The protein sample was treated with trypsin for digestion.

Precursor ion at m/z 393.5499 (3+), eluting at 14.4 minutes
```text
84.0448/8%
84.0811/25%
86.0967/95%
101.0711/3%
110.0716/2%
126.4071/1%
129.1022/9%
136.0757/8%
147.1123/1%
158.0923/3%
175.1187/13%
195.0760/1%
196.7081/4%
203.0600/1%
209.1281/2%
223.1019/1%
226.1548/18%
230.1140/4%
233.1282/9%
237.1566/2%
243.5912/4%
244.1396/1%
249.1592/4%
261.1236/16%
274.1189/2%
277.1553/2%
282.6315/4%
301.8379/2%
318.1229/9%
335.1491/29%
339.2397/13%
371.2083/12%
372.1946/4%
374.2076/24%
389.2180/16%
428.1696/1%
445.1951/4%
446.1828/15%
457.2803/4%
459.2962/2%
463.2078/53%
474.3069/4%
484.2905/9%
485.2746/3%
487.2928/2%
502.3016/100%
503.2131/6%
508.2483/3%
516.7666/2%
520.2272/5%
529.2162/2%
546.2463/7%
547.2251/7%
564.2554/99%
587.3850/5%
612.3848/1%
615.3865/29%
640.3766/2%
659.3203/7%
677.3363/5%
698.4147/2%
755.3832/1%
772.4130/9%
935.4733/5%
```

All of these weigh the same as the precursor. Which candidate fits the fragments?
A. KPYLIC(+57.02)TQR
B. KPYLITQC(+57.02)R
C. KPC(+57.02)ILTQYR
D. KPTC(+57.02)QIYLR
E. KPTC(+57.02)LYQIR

B (KPYLITQC(+57.02)R). Matched b and y fragment ions: 8 for A, 10 for B, 2 for C, 2 for D and 2 for E.

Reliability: 99%
Interpreted peaks:
mz,ion
84.0448,imm. Q-NH3
84.0811,imm. K-NH3
86.0967,imm. L/I
101.0711,imm. Q
136.0757,imm. Y
158.0923,y1-NH3+
175.1187,y1+
209.1281,b2-NH3+
226.1548,b2+
230.1140,int(TQ)
233.1282,int(PY-CO)
249.1592,int(YL-CO)
261.1236,int(PY)
274.1189,y4-NH3++
277.1553,int(YL)
282.6315,y4++
318.1229,y2-NH3+
335.1491,y2+
371.2083,b3-H2O+
372.1946,b3-NH3+
374.2076,int(PYL)
389.2180,b3+
445.1951,y3-H2O+
446.1828,y3-NH3+
463.2078,y3+
474.3069,a4+
484.2905,b4-H2O+
485.2746,b4-NH3+
487.2928,int(PYLI)
502.3016,b4+
516.7666,y8-H2O++
546.2463,y4-H2O+
547.2251,y4-NH3+
564.2554,y4+
615.3865,b5+
677.3363,y5+
772.4130,y6-H2O+
935.4733,y7-H2O+